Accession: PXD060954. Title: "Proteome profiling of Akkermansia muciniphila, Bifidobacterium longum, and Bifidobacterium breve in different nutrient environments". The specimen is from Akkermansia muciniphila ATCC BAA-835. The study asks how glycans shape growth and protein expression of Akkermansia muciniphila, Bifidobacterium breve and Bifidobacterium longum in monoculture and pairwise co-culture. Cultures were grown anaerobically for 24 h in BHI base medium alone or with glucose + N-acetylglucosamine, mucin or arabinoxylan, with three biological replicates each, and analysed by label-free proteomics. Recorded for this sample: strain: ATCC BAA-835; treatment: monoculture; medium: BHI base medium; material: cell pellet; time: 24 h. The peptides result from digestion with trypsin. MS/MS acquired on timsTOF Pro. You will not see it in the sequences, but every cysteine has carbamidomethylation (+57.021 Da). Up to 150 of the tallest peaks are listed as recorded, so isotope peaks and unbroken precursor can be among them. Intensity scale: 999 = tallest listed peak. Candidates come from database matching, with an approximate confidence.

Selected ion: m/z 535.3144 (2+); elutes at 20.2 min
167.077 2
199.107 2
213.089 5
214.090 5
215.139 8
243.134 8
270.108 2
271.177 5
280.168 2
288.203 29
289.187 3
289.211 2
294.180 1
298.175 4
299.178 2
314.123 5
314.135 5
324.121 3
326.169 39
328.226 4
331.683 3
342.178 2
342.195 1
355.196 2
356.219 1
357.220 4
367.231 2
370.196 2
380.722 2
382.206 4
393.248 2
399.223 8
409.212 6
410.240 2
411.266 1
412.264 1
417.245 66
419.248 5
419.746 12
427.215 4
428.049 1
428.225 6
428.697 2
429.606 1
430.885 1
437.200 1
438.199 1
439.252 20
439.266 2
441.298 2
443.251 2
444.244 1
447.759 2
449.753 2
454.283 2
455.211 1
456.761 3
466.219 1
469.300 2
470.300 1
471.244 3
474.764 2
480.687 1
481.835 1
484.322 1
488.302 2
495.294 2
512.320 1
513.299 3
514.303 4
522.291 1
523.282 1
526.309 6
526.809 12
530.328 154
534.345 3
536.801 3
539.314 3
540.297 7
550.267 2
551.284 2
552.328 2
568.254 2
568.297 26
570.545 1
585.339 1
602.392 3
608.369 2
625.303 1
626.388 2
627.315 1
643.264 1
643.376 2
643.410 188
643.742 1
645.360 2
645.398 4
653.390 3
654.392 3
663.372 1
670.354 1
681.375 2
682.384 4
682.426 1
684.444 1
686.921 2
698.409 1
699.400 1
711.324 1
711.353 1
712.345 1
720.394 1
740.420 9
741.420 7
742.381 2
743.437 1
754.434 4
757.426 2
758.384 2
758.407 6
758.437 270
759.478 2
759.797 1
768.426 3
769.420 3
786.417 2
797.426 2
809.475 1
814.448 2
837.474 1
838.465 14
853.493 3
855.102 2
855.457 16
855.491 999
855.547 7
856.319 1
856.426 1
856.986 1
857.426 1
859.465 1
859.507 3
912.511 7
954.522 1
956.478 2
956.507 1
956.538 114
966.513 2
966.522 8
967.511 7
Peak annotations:
199.107,int. TP
215.139,b2+
243.134,int. LE
271.177,y2-NH3+
288.203,y2+
294.180,b3-H2O+
314.135,int. TPD
326.169,int. PDI
356.219,int. ILE
399.223,a4+
409.212,b4-H2O+
417.245,y3+
419.248,y7-H2O++
427.215,b4+
439.252,int. PDIL
469.300,int. ILEL
470.300,int. ILEL isotope
471.244,int. DILE
512.320,y4-H2O+
513.299,y4-NH3+
522.291,b5-H2O+
526.309,precursor-H2O++
530.328,y4+
540.297,b5+
568.297,int. PDILE
626.388,y5-NH3+
643.410,y5+
653.390,b6+
654.392,b6+ isotope
681.375,int. PDILEL
740.420,y6-H2O+
741.420,y6-H2O+ isotope
758.437,y6+
837.474,y7-H2O+
838.465,y7-NH3+
855.491,y7+
956.538,y8+
Best match: ITPDILELR (almost certain, 99%)
Modified residues: none
Molecular formula: C48H84N12O15
Calculated mass: 1068.6179 Da
Precursor mass error: -3.4 ppm
Explained intensity: 88%
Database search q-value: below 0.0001
Protein: L-aspartate oxidase (Amuc_1079, B2UR20)
Location: 483-491
Precursor neutral mass: 1068.614 Da